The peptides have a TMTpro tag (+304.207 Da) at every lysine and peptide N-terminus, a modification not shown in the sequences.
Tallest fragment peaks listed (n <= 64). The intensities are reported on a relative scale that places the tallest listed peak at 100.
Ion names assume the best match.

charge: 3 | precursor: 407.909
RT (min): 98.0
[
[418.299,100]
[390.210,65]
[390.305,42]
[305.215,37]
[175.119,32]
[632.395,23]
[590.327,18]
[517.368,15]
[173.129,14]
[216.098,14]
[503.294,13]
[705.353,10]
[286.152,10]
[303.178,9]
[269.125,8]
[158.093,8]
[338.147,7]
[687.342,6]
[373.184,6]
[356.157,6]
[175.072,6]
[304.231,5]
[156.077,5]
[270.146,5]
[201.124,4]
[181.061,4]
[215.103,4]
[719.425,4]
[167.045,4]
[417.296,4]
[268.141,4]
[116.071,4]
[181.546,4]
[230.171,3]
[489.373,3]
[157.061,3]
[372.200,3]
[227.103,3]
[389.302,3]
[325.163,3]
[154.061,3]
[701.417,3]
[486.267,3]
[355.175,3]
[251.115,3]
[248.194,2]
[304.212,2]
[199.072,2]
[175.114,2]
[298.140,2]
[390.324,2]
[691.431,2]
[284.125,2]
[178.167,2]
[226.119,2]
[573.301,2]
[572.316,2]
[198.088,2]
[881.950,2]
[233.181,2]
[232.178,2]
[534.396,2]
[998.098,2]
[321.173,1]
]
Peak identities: y1+ 175.119 | y2+ 303.178 | y3+ 390.210 | y4+ 503.294 | y5+ 590.327 | y6+ 705.353 | b1+ 418.299 | b2+ 517.368 | b3+ 632.395 | b4+ 719.425 | y1-NH3+ 158.093 | y2-NH3+ 286.152 | y3-H2O+ 372.200 | y3-NH3+ 373.184 | y4-NH3+ 486.267 | y5-H2O+ 572.316 | y5-NH3+ 573.301 | y6-H2O+ 687.342 | b4-H2O+ 701.417 | a1+ 390.305 | a2+ 489.373 | a4+ 691.431 | int SL-CO 173.129 | int SQ-H2O 198.088 | int SL 201.124 | int VD 215.103 | int SQ 216.098 | whole tag 305.215
Sequence: LVDSLSQR [0.99]
Modifications: only the fixed ones | Molecular formula: C46[13C]7H93N13[15N]2O17 | Intensity explained: 80% | Bonds covered: 7 of 7 | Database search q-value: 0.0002 | Protein match: Septin-9 (Septin9, Q80UG5) | Residues: 77-84 | Measured neutral mass: 1220.705 Da

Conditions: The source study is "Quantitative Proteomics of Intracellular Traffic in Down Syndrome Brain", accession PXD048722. The sample analysed here came from Mus musculus. Sample details: strain: Ts65Dn x B6C3F1 offspring; material: cerebral cortex synaptic fraction; extract: Triton-insoluble synaptic fraction. Enzyme used for proteolysis: trypsin. Acquired on Orbitrap Fusion.